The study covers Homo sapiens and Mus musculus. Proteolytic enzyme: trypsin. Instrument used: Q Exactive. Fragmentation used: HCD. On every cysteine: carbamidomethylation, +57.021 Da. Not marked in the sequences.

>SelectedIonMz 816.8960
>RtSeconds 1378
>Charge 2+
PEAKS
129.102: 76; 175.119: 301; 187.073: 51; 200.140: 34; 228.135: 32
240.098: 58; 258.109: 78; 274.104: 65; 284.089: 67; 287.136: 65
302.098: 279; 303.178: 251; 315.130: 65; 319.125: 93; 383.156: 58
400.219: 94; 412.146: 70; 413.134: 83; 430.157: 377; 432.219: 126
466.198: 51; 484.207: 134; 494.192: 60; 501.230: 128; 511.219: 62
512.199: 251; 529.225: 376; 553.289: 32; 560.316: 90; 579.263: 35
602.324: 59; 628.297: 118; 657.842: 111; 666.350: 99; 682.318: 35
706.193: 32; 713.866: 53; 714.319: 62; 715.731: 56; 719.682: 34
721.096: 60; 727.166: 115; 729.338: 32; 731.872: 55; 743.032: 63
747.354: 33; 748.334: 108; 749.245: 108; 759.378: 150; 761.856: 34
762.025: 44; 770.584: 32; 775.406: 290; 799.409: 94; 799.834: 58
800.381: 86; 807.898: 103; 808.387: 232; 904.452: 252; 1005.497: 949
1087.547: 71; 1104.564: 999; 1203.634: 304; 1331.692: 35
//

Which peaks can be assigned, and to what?
175.119 = y1 +R | 303.178 = y2 +Q | 432.219 = y3 +E | 560.316 = y4 +K | 775.406 = y6 +SQ | 904.452 = y7 +E | 1005.497 = y8 +T | 1104.564 = y9 +V | 1203.634 = y10 +V | 602.324 = y10 2+ | 1331.692 = y11 +Q | 666.350 = y11 2+ | 759.378 = y13 2+ +GE | 302.098 = b3 +N[Deamidated]GE | 430.157 = b4 +Q | 529.225 = b5 +V | 628.297 = b6 +V | 729.338 = b7 +T | 1087.547 = y9-NH3 | 657.842 = y11-NH3 2+ | 284.089 = b3-H2O | 412.146 = b4-H2O | 413.134 = b4-NH3 | 511.219 = b5-H2O | 512.199 = b5-NH3 | 274.104 = a3 | 501.230 = a5 | 807.898 = p-H2O 2+ | 808.387 = p-NH3 2+ | 187.073 = internal GE | 200.140 = internal QV-CO | 228.135 = internal QV | 240.098 = internal EQ-H2O | 258.109 = internal EQ | 315.130 = internal GEQ

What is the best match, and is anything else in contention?
- N[Deamidated]GEQVVTESQKEQR (firm, 99%)

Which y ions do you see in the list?
y1, y2, y3, y4, y6, y7, y8, y9, y10, y11 and y13.

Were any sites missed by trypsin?
After K11; 1 in total.

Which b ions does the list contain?
b3, b4, b5, b6 and b7.